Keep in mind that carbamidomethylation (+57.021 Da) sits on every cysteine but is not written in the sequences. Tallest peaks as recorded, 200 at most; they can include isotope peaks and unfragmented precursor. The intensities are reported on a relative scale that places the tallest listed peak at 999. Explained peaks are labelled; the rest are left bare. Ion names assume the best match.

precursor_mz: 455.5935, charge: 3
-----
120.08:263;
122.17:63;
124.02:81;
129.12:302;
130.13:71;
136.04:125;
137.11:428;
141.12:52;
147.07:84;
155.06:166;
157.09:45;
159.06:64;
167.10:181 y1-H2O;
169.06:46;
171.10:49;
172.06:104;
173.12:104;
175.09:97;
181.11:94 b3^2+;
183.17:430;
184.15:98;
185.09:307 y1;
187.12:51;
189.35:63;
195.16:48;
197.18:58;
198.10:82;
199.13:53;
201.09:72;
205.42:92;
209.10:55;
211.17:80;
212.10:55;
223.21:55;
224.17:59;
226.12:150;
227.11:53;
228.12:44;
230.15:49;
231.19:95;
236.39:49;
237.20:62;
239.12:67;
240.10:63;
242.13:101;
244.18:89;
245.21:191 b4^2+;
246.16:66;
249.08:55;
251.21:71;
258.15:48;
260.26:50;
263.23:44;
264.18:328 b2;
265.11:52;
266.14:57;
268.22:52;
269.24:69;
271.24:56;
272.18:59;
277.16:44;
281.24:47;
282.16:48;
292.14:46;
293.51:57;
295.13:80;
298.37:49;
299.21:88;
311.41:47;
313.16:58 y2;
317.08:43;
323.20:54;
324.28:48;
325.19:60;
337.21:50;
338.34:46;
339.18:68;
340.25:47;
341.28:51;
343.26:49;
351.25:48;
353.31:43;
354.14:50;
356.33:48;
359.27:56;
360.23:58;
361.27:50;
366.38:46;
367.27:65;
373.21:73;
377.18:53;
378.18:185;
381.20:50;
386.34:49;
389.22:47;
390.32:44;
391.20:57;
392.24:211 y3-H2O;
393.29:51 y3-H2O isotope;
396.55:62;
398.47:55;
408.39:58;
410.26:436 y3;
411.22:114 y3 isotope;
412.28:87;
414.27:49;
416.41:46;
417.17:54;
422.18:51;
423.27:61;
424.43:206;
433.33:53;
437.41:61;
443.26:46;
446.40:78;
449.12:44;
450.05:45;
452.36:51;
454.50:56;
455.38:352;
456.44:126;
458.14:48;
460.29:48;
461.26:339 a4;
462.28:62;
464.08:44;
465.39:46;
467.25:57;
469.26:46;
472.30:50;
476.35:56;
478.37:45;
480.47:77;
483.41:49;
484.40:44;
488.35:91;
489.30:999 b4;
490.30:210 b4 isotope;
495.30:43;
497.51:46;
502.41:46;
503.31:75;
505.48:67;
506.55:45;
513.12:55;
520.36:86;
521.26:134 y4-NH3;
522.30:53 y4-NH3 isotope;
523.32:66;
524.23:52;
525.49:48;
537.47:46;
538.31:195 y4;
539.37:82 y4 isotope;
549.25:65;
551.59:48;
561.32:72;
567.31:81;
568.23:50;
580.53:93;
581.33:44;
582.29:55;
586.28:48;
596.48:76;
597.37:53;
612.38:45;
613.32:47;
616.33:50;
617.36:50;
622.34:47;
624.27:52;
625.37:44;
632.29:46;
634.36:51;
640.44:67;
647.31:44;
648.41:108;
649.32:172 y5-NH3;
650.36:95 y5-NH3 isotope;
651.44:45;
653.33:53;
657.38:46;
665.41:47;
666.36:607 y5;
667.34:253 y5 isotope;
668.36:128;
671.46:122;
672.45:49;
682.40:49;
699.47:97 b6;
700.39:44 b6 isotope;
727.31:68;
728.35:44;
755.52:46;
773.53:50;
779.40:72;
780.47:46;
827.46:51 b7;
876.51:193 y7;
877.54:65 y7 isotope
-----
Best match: R(+10)PPQPIQQPQR(+10) [99%]
Chemical formula: C46[13C]12H97N13[15N]8O16
Calculated mass: 1363.7588 Da
Precursor error: -0.1 ppm
Intensity explained: 31%
Bonds covered: 8 of 10
From protein: Disintegrin and metalloproteinase domain-containing protein 10 (ADAM10, O14672)
Neutral mass: 1363.759 Da

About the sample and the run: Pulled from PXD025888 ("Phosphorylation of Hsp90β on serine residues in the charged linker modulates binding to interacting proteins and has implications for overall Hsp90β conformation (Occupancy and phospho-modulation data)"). Species: Homo sapiens. The instrument was Orbitrap Fusion. Fragment masses are of low resolution, good to about 0.5 m/z.